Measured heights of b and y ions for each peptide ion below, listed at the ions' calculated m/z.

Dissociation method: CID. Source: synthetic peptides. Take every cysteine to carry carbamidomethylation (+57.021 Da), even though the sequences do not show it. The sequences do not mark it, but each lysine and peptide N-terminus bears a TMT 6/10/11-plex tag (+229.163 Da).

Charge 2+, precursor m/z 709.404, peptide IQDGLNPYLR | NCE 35
343.254: 12 <b1+>
471.313: 9 <b2+>
548.319: 13 <y4+>
586.340: 87 <b3+>
643.361: 8 <b4+>
662.362: 4 <y5+>
756.445: 9 <b5+>
775.446: 2 <y6+>
832.468: 100 <y7+>
870.488: 40 <b6+>
947.495: 9 <y8+>
1075.553: 19 <y9+>
1130.604: 7 <b8+>
1243.688: 8 <b9+>

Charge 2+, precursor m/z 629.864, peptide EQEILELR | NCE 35
288.203: 39 <y2+>
359.213: 14 <b1+>
417.246: 4 <y3+>
487.271: 9 <b2+>
530.330: 7 <y4+>
616.314: 40 <b3+>
643.414: 25 <y5+>
729.398: 48 <b4+>
772.456: 8 <y6+>
842.482: 39 <b5+>
900.515: 23 <y7+>
971.525: 100 <b6+>
1084.609: 28 <b7+>

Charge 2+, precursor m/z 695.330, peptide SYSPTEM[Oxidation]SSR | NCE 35
317.202: 3 <b1+>
480.266: 3 <b2+>
496.218: 3 <y4+>
567.298: 5 <b3+>
664.350: 100 <b4+>
765.398: 1 <b5+>
823.361: 3 <y7+>
894.441: 9 <b6+>
910.393: 2 <y8+>
1073.457: 2 <y9+>
1215.540: 1 <b9+>

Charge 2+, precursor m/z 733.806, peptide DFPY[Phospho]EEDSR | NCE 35
262.151: 50 <y2+>
345.197: 38 <b1+>
377.178: 5 <y3+>
488.176: 2 <y7++>
492.266: 35 <b2+>
506.221: 7 <y4+>
589.318: 1 <b3+>
635.263: 1 <y5+>
832.348: 4 <b4+>
878.293: 2 <y6+>
961.391: 11 <b5+>
975.346: 33 <y7+>
1090.433: 10 <b6+>
1122.414: 35 <y8+>
1205.460: 100 <b7+>
1292.492: 4 <b8+>

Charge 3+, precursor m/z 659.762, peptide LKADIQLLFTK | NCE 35
350.760: 1 <b2++>
376.276: 11 <y1+>
386.278: 2 <b3++>
443.792: 100 <b4++>
477.323: 30 <y2+>
500.334: 10 <b5++>
564.363: 78 <b6++>
620.905: 65 <b7++>
624.392: 52 <y3+>
677.447: 47 <b8++>
737.476: 30 <y4+>
750.981: 21 <b9++>
801.505: 7 <b10++>
818.016: 3 <y10++>
850.560: 11 <y5+>
886.576: 3 <b4+>
978.619: 4 <y6+>
999.660: 3 <b5+>
1091.703: 19 <y7+>
1127.719: 2 <b6+>

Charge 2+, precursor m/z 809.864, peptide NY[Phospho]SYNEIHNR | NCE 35
289.162: 10 <y2+>
344.213: 17 <b1+>
391.699: 4 <y6++>
426.221: 44 <y3+>
473.230: 4 <y7++>
516.747: 2 <y8++>
539.305: 85 <y4+>
587.243: 18 <b2+>
638.261: 3 <y9++>
665.787: 13 <b8++>
668.347: 27 <y5+>
674.275: 19 <b3+>
722.808: 31 <b9++>
782.390: 37 <y6+>
837.338: 17 <b4+>
945.454: 18 <y7+>
951.381: 38 <b5+>
1032.486: 26 <y8+>
1080.424: 100 <b6+>
1193.508: 67 <b7+>
1275.515: 12 <y9+>
1330.567: 21 <b8+>
1444.610: 28 <b9+>

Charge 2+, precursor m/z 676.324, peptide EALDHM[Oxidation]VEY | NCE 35
359.213: 1 <b1+>
398.214: 13 <b5++>
430.250: 1 <b2+>
471.731: 48 <b6++>
521.265: 44 <b7++>
543.334: 3 <b3+>
557.228: 2 <y4+>
585.787: 100 <b8++>
658.361: 13 <b4+>
694.286: 3 <y5+>
795.420: 9 <b5+>
809.313: 1 <y6+>
942.455: 3 <b6+>
1041.524: 1 <b7+>

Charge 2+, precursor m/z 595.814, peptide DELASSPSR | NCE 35
175.119: 11 <y1+>
262.151: 3 <y2+>
345.197: 75 <b1+>
359.204: 20 <y3+>
446.236: 43 <y4+>
474.240: 100 <b2+>
533.268: 31 <y5+>
604.305: 35 <y6+>
658.361: 73 <b4+>
717.389: 98 <y7+>
745.393: 52 <b5+>
832.425: 92 <b6+>
846.432: 75 <y8+>
929.478: 2 <b7+>
1016.510: 36 <b8+>

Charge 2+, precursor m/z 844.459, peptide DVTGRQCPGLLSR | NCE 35
345.197: 4 <b1+>
444.266: 2 <b2+>
545.341: 2 <y5+>
572.306: 2 <y10++>
600.803: 1 <b9++>
602.335: 1 <b4+>
622.830: 2 <y11++>
642.393: 8 <y6+>
657.345: 5 <b10++>
672.364: 100 <y12++>
713.887: 6 <b11++>
757.403: 6 <b12++>
758.436: 6 <b5+>
802.424: 3 <y7+>
886.494: 1 <b6+>
930.483: 4 <y8+>
1046.525: 2 <b7+>
1313.683: 2 <b10+>
1343.721: 2 <y12+>
1426.767: 1 <b11+>
1513.799: 5 <b12+>